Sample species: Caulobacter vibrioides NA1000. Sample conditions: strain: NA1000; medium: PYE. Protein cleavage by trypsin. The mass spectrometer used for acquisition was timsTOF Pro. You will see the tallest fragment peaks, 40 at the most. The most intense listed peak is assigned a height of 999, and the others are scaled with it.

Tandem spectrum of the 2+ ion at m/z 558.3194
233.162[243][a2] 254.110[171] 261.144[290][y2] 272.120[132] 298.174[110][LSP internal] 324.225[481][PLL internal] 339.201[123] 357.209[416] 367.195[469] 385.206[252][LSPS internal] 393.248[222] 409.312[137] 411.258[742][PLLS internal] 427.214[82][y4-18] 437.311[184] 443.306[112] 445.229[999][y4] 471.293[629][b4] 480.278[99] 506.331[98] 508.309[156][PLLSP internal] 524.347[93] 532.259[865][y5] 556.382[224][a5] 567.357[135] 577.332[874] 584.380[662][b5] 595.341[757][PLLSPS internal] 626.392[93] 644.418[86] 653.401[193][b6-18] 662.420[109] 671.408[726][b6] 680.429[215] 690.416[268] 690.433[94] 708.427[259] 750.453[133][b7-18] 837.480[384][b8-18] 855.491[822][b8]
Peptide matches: {"LFPLLSPSIE": "75%"}